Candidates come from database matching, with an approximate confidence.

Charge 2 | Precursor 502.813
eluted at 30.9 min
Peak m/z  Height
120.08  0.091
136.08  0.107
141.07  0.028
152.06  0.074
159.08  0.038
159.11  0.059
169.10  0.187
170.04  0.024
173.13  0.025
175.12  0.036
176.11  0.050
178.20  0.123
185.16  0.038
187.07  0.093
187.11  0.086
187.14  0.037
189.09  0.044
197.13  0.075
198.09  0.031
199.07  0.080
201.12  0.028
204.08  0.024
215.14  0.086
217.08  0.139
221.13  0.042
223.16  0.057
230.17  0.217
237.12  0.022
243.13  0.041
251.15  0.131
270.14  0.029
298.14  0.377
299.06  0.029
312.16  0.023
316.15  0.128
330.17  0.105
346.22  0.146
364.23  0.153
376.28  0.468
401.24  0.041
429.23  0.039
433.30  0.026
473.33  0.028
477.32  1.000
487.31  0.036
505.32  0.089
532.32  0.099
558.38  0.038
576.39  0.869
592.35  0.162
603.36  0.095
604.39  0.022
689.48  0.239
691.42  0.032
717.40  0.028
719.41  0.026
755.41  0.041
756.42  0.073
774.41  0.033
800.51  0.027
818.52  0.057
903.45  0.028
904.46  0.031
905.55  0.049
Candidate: VSEIVTK(tmt) [high, 99%]
Mods: a TMT 6/10/11-plex tag on K7
Cleavages seen: 6 of 6
Source protein: Heat shock 70 kDa protein 4L (Hspa4l, P48722)
Position in protein: 768-774
Protein's organism: Mus musculus
Residues whose order the peaks leave open: none
Peak annotations: 477.32 (y2), 576.39 (y3), 376.28 (y1), 298.14 (b3-H2O), 689.48 (y4), 230.17 (whole tag), 169.10 (b2-H2O), 217.08 (int SE), 316.15 (b3), 330.17 (int SEI), 187.11 (b2), 215.14 (int EI-CO), 199.07 (int SE-H2O), 159.11 (a2), 818.52 (y5), 905.55 (y6), 189.09 (int SE-CO), 243.13 (int EI), 401.24 (a4), 429.23 (b4), 558.38 (y3-H2O), 201.12 (int VT), 800.51 (y5-H2O), 173.13 (int VT-CO), 312.16 (int SEI-H2O)

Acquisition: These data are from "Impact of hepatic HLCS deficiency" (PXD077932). The sample was obtained from Mus musculus. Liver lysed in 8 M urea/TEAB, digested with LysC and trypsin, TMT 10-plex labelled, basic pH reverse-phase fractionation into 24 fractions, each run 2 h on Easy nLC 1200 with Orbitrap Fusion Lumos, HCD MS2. Sample details: run type: fraction series; material: liver; genotype: Hlcs floxed; time: 24 h fasted; tmt mix: eGFP-injected control and iCre-injected Hlcs liver knockout; fraction: 19. Peptides were generated by digestion with trypsin. Tandem mass spectra were obtained on Orbitrap Fusion Lumos by means of HCD fragmentation.